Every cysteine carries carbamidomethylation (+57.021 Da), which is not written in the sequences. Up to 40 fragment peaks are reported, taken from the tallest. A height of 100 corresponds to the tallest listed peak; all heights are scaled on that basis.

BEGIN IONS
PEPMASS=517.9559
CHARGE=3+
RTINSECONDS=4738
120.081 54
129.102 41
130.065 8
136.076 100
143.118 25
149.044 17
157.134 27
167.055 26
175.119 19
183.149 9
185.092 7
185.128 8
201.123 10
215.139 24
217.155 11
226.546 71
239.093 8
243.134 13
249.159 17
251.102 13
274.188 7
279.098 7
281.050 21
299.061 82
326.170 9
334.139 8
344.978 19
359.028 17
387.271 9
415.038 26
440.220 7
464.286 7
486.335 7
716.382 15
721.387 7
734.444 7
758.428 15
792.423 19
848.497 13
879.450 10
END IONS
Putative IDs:
  ALEDFKNFTVLVR (prob. 99%)
Mass error: +0.1 ppm
Bond coverage: 6 of 12
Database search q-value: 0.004
Fragment ions:
- y1, 175.119
- y2, 274.188
- y3, 387.271
- y4, 486.335
- y7, 848.497
- b2, 185.128
- a2, 157.134
- imm. F, 120.081

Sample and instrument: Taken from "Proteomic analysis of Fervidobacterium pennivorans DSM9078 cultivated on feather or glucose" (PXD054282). Sample: Fervidobacterium pennivorans DSM 9078. Sample details: strain: DSM 9078; genome: CP003260. Peptides were generated by digestion with trypsin. Acquisition instrument: Orbitrap Exploris 480.